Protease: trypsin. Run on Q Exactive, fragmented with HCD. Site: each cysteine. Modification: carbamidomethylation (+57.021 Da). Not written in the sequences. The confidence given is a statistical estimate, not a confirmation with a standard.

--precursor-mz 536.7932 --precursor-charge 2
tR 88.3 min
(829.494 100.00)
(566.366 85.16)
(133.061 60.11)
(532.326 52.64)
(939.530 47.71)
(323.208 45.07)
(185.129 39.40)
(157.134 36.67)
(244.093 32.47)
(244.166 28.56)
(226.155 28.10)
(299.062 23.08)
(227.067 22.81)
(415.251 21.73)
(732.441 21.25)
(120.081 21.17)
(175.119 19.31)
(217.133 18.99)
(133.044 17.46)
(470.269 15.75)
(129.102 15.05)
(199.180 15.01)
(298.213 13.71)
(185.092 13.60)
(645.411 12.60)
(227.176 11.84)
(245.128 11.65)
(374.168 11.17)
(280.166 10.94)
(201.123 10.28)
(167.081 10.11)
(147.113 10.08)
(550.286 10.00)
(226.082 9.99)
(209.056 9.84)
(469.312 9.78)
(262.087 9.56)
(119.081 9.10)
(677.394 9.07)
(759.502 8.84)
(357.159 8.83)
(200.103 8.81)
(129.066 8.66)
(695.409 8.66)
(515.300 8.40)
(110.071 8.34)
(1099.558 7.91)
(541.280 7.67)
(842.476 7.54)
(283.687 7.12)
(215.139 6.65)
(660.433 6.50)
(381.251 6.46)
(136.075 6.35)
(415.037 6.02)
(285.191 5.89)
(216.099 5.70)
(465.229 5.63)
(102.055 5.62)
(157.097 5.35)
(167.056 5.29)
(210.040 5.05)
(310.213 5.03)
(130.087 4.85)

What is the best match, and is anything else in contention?
DQPSLPFIR
Chance of being right: 99%

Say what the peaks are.
| m/z | ion |
|---|---|
| 120.081 | imm(F) |
| 175.119 | y1 |
| 216.099 | a2 |
| 226.082 | b2-H2O |
| 227.067 | b2-NH3 |
| 244.093 | b2 |
| 323.208 | y5^2 |
| 415.251 | y7^2 |
| 470.269 | y8-H2O^2 |
| 515.300 | y4-NH3 |
| 532.326 | y4 |
| 645.411 | y5 |
| 732.441 | y6 |
| 829.494 | y7 |

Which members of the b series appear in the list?
b2.

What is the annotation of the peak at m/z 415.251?
m/z 415.251: y7^2, the last 7 residues (PSLPFIR), charge 2+.

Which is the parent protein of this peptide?
LIM domain only 7 (Lmo7, F6VG99, Mus musculus), residues 1004 to 1012.